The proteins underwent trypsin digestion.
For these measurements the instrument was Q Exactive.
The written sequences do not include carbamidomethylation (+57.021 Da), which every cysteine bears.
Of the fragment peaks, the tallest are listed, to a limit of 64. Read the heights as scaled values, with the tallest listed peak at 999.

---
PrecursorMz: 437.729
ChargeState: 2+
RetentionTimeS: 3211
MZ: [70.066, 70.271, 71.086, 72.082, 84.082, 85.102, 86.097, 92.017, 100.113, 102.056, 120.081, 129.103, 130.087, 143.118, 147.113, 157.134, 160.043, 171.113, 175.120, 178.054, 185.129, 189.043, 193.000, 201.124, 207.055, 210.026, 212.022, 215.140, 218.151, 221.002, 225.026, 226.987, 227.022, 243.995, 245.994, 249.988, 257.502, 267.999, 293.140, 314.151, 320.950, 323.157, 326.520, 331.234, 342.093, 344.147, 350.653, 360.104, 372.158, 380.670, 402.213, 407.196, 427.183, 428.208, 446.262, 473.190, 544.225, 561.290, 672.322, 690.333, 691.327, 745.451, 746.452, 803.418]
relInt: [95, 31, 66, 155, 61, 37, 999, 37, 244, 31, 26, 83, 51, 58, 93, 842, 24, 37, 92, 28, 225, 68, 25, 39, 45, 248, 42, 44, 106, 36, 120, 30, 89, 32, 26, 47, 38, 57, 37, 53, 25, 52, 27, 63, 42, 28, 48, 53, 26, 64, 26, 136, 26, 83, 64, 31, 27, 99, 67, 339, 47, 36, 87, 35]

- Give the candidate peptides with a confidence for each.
  ALEDDLAK [99%]

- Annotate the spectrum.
  147.113 → y1
218.151 → y2
331.234 → y3
446.262 → y4
561.290 → y5
690.333 → y6
803.418 → y7
402.213 → y7(2+)
185.129 → b2
544.225 → b5
129.103 → y1-H2O
130.087 → y1-NH3
201.124 → y2-NH3
672.322 → y6-H2O
157.134 → a2
342.093 → internal EDD-H2O
344.147 → internal DDL
360.104 → internal EDD
473.190 → internal LEDD
84.082 → immonium K-NH3
86.097 → immonium L/I
102.056 → immonium E

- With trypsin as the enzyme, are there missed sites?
  Missed sites: 0.

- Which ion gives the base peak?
  The signal at m/z 86.097 is annotated immonium L/I: the immonium ion of leucine or isoleucine.